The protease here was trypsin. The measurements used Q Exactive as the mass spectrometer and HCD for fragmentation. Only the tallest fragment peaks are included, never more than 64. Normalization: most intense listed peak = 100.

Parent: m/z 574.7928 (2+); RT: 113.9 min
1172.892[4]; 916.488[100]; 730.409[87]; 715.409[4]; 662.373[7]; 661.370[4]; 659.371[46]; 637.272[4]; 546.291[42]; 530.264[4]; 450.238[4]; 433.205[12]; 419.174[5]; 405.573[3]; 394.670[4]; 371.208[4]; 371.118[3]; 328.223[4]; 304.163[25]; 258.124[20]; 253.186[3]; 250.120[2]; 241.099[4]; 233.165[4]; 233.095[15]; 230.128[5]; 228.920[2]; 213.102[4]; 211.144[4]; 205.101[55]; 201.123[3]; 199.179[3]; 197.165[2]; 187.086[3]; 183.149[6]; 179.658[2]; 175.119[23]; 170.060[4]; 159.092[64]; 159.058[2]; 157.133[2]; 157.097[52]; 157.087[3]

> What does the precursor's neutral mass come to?
1147.571 Da = 2 × (m/z − 1.00728).

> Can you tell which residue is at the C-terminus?
The residue is arginine (R).

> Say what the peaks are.
175.119 y1 +R
304.163 y2 +E
433.205 y3 +E
546.291 y4 +L
659.371 y5 +I
730.409 y6 +A
916.488 y7 +W
233.095 b2 +TM
419.174 b3 +W
450.238 y7-17^2
205.101 a2
230.128 int(WA-28)
258.124 int(WA)
371.208 int(WAI)
159.092 immonium W

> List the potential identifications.
TMWAILEER - 0.99